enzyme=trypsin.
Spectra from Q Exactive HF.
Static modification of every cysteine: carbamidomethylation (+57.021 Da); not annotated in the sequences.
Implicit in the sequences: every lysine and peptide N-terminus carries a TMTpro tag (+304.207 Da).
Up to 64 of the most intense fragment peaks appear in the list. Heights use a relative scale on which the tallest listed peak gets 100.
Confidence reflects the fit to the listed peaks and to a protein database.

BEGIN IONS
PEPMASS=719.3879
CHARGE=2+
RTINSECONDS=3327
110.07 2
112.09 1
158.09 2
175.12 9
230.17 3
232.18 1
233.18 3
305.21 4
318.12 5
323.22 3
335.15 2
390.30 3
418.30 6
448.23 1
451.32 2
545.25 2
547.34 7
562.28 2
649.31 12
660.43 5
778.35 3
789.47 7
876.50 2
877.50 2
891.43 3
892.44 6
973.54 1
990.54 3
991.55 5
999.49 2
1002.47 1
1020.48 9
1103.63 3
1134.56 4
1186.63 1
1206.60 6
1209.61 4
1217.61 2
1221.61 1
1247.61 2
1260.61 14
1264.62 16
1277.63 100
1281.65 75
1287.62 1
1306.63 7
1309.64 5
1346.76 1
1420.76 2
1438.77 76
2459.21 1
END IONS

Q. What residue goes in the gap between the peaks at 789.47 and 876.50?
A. With a residue mass of 87.03, serine (S) matches the gap of 87.03.

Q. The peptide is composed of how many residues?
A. 9 residues.

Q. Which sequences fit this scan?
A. LEIESNICR [0.99]

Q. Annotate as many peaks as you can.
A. y5 649.31; y8 1020.48; y1 175.12; b4 789.47; b2 547.34; b1 418.30; b3 660.43; y2-NH3 318.12; tag ion 305.21; y7 891.43; a1 390.30; y6 778.35; b7 1103.63; b6 990.54; y4-NH3 545.25; y1-NH3 158.09; y2 335.15; b5 iso1 877.50; y4 562.28; b5 876.50; y3 448.23; R-NH3 immonium 112.09; y8-H2O 1002.47

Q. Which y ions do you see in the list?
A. y1, y2, y3, y4, y5, y6, y7 and y8.

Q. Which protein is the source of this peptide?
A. A-kinase anchor protein 10, mitochondrial (Akap10, A0A8I6ABZ8), residues 461 to 469; the same sequence is also encoded elsewhere (other genes: 1).

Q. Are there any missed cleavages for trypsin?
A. It has none.